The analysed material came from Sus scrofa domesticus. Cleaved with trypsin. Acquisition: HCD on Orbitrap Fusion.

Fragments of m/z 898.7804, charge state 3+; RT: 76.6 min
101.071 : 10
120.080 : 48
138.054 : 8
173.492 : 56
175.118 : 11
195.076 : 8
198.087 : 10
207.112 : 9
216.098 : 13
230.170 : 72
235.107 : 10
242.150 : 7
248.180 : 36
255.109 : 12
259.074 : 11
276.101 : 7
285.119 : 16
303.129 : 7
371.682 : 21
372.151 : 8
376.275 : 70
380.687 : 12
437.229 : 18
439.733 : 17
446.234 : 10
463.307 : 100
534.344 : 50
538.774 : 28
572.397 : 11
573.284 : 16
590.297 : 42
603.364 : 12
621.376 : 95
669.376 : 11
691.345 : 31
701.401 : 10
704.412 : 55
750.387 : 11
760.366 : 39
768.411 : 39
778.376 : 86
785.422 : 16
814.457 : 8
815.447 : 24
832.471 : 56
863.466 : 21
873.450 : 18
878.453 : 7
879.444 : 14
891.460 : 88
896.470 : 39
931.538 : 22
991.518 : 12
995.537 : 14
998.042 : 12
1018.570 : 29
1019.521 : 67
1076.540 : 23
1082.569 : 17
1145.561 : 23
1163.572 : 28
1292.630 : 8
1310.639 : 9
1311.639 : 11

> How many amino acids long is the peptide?
It has 22 residues.

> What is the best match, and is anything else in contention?
1. [TMT6plex]-TSGDTSLQGSFSSQSVQM[Oxidation]SASK[TMT6plex] 99%

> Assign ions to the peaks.
y1 +K[TMT6plex] at 376.275, y2 +S at 463.307, y3 +A at 534.344, y4 +S at 621.376, y5 +M[Oxidation] at 768.411, y6 +Q at 896.470, y7 +V at 995.537, y8 +S at 1082.569, b4 at 590.297, b5 +T at 691.345, b6 +S at 778.376, b7 +L at 891.460, b8 +Q at 1019.521, b9 +G at 1076.540, b10 +S at 1163.572, b11 +F at 1310.639, y4-H2O at 603.364, y5-CH4SO at 704.412, y6-CH4SO at 832.471, y6-H2O at 878.453, y6-NH3 at 879.444, y6-H2O^2 at 439.733, y7-CH4SO at 931.538, y8-CH4SO at 1018.570, b6-H2O at 760.366, b7-H2O at 873.450, b10-H2O at 1145.561, b11-H2O at 1292.630, a6 at 750.387, a7 at 863.466, a8 at 991.518, internal SQ-H2O at 198.087, internal SF-CO at 207.112, internal SQ at 216.098, internal SF at 235.107, internal LQ at 242.150, internal QM[Oxidation] at 276.101, internal SSQ-H2O at 285.119, internal SSQ at 303.129, imm Q at 101.071, imm F at 120.080, whole tag at 230.170, b11+i at 1311.639

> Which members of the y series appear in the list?
y1, y2, y3, y4, y5, y6, y7 and y8.

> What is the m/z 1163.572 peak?
The signal at m/z 1163.572 corresponds to b10, namely the first 10 residues (TSGDTSLQGS), charge 1+.

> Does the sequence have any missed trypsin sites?
No missed cleavages.